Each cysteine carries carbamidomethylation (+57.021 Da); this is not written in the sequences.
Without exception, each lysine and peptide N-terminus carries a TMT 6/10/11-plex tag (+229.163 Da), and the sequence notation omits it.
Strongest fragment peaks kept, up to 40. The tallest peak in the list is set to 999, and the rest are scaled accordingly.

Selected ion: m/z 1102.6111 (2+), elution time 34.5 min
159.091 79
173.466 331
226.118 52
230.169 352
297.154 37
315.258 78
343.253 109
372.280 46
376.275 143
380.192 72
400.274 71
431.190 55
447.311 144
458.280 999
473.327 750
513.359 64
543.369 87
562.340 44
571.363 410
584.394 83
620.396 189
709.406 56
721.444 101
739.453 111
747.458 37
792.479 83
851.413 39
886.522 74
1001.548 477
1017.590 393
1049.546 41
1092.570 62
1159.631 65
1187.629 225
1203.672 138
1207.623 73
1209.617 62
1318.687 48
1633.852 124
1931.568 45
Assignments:
  376.275 y1
  473.327 y2
  620.396 y3
  721.444 y4
  792.479 y5
  1017.590 y7
  1203.672 y8
  1318.687 y9
  1633.852 y12
  343.253 b1
  458.280 b2
  571.363 b3
  739.453 b5
  886.522 b6
  1001.548 b7
  1187.629 b8
  315.258 a1
  543.369 a3
  1159.631 a8
  226.118 int. PQ
  297.154 int. PQA
  431.190 int. PAFD
  159.091 W immonium
  230.169 whole tag
Top candidate: IDIPAFDWPQATFPK
Match probability: 0.99
Other contenders: none in contention
Mods: only the fixed ones
Error: -0.3 ppm
Explained intensity: 80%
Protein's organism: Chaetomium thermophilum
Observed mass: 2203.208 Da

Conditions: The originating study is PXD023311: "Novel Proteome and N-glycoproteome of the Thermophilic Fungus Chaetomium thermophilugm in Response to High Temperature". The sample was obtained from Thermochaetoides thermophila. Conditions of this sample: strain: CGMCC 3.17990; material: mycelium; medium: CCM medium; time: 3 days growth; temperature: 30, 50 and 55 °C mixed in one TMT set; fraction: 16. The proteins underwent trypsin digestion. Acquisition: HCD on Q Exactive Plus.